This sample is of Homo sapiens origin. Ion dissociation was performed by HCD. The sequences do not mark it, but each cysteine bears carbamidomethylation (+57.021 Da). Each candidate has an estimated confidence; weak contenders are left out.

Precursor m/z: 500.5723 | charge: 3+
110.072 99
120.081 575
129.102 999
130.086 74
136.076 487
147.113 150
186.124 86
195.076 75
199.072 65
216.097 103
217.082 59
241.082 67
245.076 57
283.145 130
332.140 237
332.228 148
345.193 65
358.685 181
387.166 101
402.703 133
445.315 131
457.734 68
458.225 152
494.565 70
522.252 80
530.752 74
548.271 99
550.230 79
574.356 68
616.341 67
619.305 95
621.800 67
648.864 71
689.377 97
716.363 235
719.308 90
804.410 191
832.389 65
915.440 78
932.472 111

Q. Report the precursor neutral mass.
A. 1498.695 Da, obtained as 3 × (m/z − 1.00728).

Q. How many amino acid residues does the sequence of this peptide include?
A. 12 residues in total.

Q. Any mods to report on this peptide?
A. Negative.

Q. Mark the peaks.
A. 129.102 [y1-H2O], 120.081 [imm F], 136.076 [imm Y], 804.410 [y7], 458.225 [y8-NH3++], 147.113 [y1], 332.228 [y3], 402.703 [y7++], 445.315 [y4], 932.472 [y8], 387.166 [b3-H2O], 548.271 [y9++], 689.377 [y6], 186.124 [internal-GK], 550.230 [b4-H2O], 915.440 [y8-NH3], 130.086 [y1-NH3], 494.565 [parent-H2O+++], 574.356 [y5], 457.734 [y8-H2O++], 621.800 [y10++], 241.082 [b2-NH3], 345.193 [y6++], 217.082 [internal-DE-CO], 245.076 [internal-DE]

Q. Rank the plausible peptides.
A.
- QEFYQDDELGKK, 0.99

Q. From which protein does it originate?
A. DNA replication licensing factor MCM7 (MCM7, P33993), residues 18 to 29.

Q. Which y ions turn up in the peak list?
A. y1, y3, y4, y5, y6, y7, y8, y9 and y10.

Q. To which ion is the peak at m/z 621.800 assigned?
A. You are looking at y10++ at m/z 621.800, which corresponds to the last 10 residues (FYQDDELGKK), charge 2+.